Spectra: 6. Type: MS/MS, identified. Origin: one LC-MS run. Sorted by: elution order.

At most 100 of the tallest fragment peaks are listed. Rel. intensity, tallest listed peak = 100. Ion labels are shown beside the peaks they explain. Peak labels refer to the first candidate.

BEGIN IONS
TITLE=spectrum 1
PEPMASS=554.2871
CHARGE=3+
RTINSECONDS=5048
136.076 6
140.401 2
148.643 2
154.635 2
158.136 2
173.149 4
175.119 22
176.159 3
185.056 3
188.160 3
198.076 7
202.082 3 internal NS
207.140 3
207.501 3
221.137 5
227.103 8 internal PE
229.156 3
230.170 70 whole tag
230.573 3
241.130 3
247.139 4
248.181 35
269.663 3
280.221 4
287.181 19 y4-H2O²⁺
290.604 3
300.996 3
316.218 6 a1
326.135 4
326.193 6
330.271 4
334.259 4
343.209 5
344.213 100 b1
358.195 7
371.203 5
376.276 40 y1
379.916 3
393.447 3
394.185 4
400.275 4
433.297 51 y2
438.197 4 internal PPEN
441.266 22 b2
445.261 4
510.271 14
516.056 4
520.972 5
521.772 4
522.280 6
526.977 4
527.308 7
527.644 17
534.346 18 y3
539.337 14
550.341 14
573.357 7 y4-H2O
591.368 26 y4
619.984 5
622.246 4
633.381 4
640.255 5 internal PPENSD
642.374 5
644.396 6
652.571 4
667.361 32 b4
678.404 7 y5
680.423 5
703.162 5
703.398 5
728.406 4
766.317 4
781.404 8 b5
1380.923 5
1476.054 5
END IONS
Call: (+229.16)-NPPENSDSGTGK(+229.16), 0.99
Elemental formula: C63[13C]8H115N17[15N]2O26 | Theoretical neutral mass: 1659.8470 Da | Order taken from the database: P3-E4, S6-D7

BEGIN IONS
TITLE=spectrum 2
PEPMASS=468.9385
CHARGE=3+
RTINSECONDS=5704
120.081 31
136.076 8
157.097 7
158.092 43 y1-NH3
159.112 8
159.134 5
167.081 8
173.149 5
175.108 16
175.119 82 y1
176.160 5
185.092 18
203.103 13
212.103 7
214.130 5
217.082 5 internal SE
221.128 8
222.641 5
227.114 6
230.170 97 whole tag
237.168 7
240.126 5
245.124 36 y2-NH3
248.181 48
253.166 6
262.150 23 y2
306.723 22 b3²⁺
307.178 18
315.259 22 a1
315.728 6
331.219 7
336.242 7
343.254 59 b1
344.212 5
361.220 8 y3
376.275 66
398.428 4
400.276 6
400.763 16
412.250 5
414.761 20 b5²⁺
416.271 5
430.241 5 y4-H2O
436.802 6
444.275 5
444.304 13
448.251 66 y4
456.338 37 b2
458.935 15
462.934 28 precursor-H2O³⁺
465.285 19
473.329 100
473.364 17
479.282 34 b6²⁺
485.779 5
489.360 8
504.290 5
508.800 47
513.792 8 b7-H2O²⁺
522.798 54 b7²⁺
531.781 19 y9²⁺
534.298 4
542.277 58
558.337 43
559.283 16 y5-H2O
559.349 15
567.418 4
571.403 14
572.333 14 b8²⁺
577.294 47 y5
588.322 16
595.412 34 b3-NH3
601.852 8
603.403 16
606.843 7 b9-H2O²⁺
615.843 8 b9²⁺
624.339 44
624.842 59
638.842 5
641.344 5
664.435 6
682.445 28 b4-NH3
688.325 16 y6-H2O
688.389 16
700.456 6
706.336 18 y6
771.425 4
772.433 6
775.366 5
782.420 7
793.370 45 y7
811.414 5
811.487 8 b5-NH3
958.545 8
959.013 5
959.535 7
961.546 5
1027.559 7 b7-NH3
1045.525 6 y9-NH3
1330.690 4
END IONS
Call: (+229.16)-LLRSEESVSR, 0.99
Elemental formula: C56[13C]4H106N17[15N]O20 | Theoretical neutral mass: 1403.7935 Da | Order taken from the database: none

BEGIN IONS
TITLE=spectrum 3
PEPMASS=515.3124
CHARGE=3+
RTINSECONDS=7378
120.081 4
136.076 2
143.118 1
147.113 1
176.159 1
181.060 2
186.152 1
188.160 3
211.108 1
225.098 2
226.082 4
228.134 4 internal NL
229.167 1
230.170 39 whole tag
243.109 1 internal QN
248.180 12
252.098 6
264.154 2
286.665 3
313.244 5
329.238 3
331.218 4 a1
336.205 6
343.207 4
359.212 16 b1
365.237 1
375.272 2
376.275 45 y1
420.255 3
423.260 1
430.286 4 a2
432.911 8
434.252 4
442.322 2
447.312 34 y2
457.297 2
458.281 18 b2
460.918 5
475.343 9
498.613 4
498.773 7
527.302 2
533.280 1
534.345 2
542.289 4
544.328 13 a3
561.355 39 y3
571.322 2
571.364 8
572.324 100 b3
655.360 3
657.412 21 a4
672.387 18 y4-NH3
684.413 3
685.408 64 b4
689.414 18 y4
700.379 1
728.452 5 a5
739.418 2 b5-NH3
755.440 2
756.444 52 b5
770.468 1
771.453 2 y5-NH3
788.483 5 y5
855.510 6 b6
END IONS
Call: (+229.16)-EVNLAVQNAK(+229.16), 0.99
Elemental formula: C62[13C]8H120N16[15N]2O20 | Theoretical neutral mass: 1542.9135 Da | Order taken from the database: none

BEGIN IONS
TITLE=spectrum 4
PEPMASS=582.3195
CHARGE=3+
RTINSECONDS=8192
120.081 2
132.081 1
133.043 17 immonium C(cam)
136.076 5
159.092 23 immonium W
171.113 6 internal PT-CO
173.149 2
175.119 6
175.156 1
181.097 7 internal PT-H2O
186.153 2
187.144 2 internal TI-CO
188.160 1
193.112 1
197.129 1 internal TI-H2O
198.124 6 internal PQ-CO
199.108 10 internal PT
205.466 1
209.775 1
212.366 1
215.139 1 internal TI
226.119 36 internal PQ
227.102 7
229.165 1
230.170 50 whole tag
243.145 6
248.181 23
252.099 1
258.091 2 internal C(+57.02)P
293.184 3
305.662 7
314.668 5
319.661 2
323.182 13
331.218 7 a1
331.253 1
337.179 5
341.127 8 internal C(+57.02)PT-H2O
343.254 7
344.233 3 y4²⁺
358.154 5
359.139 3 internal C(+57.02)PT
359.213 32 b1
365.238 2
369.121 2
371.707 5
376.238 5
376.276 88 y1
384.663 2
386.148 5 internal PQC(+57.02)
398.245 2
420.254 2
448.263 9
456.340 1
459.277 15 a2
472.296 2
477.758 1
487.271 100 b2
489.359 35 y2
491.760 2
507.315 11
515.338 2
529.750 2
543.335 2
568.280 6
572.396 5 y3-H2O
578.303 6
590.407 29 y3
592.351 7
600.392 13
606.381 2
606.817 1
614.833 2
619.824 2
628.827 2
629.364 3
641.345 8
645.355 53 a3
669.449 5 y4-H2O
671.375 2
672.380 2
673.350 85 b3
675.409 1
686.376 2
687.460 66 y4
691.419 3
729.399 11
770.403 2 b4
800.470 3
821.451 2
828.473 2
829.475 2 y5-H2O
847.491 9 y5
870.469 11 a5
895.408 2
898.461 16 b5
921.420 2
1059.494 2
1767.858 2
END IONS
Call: (+229.16)-EQWPQC(+57.02)PTIK(+229.16), 0.99
Elemental formula: C73[13C]8H127N17[15N]2O21S | Theoretical neutral mass: 1743.9384 Da | Order taken from the database: none

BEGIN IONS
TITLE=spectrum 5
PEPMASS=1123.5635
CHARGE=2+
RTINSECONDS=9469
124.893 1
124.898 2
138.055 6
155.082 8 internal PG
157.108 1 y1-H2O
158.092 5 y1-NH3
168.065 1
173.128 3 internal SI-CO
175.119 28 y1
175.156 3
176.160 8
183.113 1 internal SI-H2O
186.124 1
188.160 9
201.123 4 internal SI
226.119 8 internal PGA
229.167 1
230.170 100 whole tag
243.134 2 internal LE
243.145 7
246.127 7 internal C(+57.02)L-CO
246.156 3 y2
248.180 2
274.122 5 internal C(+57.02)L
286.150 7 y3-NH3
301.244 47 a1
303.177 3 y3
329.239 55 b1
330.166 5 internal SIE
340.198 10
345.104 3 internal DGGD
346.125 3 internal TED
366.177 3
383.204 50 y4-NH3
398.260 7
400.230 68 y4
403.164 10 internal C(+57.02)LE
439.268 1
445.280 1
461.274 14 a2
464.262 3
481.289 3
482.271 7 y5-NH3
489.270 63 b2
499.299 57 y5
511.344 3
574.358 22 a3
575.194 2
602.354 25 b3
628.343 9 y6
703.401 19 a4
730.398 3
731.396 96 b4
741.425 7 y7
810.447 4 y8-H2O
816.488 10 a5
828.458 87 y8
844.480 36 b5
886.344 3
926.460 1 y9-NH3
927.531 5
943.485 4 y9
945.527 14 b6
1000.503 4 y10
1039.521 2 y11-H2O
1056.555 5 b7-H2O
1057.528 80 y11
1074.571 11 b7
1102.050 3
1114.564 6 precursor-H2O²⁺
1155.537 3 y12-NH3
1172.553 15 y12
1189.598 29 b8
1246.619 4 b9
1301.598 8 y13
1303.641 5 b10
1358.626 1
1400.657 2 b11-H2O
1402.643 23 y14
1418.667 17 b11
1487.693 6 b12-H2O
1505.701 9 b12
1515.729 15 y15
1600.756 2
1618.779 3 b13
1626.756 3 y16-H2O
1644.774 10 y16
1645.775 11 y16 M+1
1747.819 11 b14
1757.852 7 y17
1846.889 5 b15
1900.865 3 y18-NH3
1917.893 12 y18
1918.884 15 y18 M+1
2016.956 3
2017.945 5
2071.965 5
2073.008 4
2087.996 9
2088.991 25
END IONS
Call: (+229.16)-VC(+57.02)LEITEDGGDSIEVPGAR, 0.99
Elemental formula: C91[13C]4H157N24[15N]O35S | Theoretical neutral mass: 2245.1099 Da | Order taken from the database: none

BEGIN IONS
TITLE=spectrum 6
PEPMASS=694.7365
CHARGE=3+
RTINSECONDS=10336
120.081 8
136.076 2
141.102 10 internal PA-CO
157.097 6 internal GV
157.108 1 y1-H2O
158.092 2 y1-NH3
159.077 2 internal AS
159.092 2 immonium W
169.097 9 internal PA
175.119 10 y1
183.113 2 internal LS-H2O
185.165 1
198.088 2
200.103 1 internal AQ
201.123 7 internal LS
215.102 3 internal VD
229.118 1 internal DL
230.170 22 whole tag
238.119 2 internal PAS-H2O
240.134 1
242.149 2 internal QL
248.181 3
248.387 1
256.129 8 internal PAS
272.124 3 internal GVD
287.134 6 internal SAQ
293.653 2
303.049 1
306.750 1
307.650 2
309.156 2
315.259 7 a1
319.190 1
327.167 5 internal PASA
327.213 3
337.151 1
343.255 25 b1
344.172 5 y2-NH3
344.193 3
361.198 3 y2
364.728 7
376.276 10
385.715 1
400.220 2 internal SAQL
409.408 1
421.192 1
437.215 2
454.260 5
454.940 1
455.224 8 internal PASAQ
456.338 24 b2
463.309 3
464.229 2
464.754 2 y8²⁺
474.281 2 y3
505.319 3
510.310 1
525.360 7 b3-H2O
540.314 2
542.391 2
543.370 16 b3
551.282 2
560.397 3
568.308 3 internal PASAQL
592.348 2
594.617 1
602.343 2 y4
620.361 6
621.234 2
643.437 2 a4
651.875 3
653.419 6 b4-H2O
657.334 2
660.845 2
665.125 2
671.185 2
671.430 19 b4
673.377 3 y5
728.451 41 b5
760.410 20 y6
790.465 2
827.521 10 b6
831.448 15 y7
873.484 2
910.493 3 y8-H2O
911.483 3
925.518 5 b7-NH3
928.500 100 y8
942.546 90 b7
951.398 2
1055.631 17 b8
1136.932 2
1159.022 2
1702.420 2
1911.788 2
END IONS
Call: (+229.16)-ILSQGVDLVPASAQLWR, 0.99
Elemental formula: C92[13C]4H157N24[15N]O26 | Theoretical neutral mass: 2081.1836 Da | Order taken from the database: none

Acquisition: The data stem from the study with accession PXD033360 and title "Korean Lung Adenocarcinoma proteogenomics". Sample: Homo sapiens. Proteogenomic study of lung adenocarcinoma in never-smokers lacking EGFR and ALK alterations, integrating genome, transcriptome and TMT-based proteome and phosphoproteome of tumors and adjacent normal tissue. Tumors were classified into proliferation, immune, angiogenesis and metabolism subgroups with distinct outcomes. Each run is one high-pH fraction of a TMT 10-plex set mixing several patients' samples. Recorded for this sample: material: lung tissue; clinical group: never-smoker lung adenocarcinoma without EGFR or ALK alteration; extract: tryptic peptides, high-pH reversed-phase fraction, global proteome; fraction: 20. Digestion protease: trypsin. Instrument and fragmentation method: Q Exactive, HCD.